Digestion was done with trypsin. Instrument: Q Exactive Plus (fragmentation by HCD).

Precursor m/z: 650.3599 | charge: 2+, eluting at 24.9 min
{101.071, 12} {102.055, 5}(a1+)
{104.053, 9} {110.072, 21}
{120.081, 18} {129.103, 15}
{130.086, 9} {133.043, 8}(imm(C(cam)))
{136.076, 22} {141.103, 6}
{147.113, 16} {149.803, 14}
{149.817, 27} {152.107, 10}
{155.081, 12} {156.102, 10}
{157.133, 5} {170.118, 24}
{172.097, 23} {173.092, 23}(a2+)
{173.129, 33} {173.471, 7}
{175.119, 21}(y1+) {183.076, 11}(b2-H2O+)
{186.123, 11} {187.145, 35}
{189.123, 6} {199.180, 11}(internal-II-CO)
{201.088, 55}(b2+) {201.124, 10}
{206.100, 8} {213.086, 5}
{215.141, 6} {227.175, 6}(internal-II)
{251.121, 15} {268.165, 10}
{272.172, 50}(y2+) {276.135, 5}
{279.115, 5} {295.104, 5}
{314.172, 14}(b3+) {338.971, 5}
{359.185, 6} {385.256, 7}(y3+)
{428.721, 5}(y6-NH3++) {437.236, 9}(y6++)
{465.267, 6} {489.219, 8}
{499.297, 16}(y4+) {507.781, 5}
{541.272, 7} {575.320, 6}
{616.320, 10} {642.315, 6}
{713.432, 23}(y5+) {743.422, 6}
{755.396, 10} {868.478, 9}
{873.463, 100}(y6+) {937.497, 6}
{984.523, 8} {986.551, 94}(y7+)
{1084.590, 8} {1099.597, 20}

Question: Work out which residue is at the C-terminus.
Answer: R, arginine.

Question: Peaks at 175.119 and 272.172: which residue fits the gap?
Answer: Difference 97.053, in line with proline (P) (residue mass 97.053).

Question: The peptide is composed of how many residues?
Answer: 10 residues in total.

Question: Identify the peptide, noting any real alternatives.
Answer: EAIIC[Carbamidomethyl]K[hydroxyisobutyryl]NIPR
Certainty: very likely, 90%
Alternative assignments: none

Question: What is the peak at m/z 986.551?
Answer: m/z 986.551 represents y7+, namely the last 7 residues (ICKNIPR), charge 1+.

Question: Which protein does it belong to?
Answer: Isocitrate dehydrogenase [NADP] cytoplasmic (Idh1, O88844), residues 110 to 119.

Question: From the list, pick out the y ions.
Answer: y1, y2, y3, y4, y5, y6 and y7.

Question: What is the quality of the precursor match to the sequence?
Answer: The calculated m/z is 650.3581, so the error is +2.8 ppm.